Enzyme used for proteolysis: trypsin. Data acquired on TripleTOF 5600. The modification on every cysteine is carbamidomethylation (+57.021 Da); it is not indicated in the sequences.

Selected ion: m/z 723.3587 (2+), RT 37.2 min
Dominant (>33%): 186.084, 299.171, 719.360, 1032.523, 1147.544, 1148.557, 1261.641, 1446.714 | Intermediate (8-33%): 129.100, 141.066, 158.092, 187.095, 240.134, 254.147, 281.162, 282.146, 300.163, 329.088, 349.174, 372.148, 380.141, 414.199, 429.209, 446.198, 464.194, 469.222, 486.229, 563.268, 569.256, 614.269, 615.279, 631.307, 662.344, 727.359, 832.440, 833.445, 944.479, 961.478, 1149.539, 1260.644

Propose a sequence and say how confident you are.
NAIDAELGVVDSDK
How sure: confident

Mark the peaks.
y7 at 719.360, b3 at 299.171, y11 at 1147.544, y10 at 1032.523, b2 at 186.084, y5 at 563.268, a2 at 158.092, y9 at 961.478, y4 at 464.194, y8 at 832.440, y6 at 662.344, y3 at 349.174, b3-NH3 at 282.146, y12 at 1260.644, b4 at 414.199, b7 at 727.359, b3-H2O at 281.162, b6 at 614.269

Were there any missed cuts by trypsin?
Count: 0.

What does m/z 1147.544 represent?
That's y11 at m/z 1147.544, in other words the last 11 residues (DAELGVVDSDK), charge 1+.